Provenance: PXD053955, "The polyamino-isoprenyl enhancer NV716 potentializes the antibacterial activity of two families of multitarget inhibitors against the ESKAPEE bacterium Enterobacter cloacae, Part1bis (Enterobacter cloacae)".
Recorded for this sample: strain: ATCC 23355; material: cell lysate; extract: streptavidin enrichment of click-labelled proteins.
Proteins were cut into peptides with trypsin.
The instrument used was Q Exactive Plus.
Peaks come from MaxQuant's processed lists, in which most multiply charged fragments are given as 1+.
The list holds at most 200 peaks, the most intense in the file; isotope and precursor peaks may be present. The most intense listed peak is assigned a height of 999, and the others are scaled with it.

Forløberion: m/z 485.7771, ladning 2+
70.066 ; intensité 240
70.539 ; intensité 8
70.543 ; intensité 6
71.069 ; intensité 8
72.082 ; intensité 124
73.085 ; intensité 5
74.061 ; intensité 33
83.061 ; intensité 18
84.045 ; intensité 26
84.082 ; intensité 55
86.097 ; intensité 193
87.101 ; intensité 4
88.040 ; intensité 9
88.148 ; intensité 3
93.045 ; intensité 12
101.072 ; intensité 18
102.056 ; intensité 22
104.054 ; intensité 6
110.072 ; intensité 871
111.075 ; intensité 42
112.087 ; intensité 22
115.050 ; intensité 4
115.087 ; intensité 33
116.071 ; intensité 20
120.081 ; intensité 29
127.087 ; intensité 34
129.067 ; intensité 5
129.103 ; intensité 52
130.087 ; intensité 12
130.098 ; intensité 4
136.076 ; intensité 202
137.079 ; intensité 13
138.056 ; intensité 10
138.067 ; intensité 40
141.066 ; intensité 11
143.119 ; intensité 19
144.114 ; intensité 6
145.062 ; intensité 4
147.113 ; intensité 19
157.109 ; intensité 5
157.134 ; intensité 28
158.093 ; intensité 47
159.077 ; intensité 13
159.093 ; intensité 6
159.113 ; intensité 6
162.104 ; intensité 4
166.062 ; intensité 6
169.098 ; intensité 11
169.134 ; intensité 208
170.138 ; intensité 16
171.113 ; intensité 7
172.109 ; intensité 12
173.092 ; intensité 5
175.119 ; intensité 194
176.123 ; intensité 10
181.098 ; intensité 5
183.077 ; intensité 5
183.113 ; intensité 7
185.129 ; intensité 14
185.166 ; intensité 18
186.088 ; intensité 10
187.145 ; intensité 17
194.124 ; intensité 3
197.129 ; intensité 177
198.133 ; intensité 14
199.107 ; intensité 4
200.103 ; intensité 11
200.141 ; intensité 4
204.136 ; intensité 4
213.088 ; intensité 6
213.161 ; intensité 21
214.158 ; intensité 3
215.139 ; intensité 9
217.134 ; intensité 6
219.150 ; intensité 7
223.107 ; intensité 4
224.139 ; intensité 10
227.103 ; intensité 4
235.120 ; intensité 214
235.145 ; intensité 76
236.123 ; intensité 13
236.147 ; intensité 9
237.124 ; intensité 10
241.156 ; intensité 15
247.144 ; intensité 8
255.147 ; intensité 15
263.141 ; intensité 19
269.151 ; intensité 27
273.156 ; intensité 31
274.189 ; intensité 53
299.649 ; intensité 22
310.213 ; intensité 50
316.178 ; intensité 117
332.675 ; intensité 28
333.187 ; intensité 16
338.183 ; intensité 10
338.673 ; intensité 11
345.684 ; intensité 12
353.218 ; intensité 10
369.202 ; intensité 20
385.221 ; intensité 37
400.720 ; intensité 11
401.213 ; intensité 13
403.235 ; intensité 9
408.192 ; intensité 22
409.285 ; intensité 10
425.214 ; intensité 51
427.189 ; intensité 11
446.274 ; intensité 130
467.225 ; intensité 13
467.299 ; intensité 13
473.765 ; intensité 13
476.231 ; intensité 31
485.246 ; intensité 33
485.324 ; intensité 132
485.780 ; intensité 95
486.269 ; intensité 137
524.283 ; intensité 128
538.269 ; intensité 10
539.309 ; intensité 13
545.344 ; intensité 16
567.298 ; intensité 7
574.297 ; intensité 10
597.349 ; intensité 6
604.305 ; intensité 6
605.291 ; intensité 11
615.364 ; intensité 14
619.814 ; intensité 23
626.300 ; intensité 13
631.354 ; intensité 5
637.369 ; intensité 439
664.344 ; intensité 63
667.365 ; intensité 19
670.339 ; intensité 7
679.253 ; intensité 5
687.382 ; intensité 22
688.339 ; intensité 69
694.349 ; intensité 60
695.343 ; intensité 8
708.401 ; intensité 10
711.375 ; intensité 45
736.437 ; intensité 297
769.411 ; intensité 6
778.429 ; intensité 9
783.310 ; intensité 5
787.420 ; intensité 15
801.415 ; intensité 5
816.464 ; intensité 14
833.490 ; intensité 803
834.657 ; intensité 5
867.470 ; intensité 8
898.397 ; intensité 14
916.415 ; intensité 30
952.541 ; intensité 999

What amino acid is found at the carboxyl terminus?
R, arginine.

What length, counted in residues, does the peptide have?
Its length is 8 residues.

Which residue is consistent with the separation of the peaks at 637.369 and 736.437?
The spacing comes out at 99.068. That corresponds to valine (V), residue mass 99.068.

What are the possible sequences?
1) HPVIVSYR [0.99]

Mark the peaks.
[(70.066, "Imm-P"), (71.069, "Imm-P iso1"), (72.082, "Imm-V"), (73.085, "Imm-V iso1"), (86.097, "Imm-L/I"), (87.101, "Imm-L/I iso1"), (110.072, "Imm-H"), (111.075, "Imm-H iso1"), (112.087, "Imm-R-NH3"), (136.076, "Imm-Y"), (137.079, "Imm-Y iso1"), (157.109, "y1-H2O"), (158.093, "y1-NH3"), (169.134, "int(PV-CO)"), (170.138, "int(PV-CO) iso1"), (175.119, "y1"), (176.123, "y1 iso1"), (185.166, "int(VI-CO)"), (197.129, "int(PV)"), (198.133, "int(PV) iso1"), (213.161, "int(VI)"), (224.139, "b4^2+"), (235.120, "b2"), (236.123, "b2 iso1"), (310.213, "int(PVI)"), (316.178, "b3-H2O"), (338.183, "y2"), (408.192, "y3-NH3"), (409.285, "int(PVIV)"), (425.214, "y3"), (485.780, "prec^2+"), (524.283, "y4"), (615.364, "b6-H2O"), (637.369, "y5"), (736.437, "y6"), (778.429, "b7-H2O"), (816.464, "y7-NH3"), (833.490, "y7")]

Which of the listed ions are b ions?
b2 and b4.

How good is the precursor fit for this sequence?
Taking 485.7771 as the calculated m/z, the error equals 0.0 ppm.

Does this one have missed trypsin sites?
The peptide contains none.

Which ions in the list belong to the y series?
y1, y2, y3, y4, y5, y6 and y7.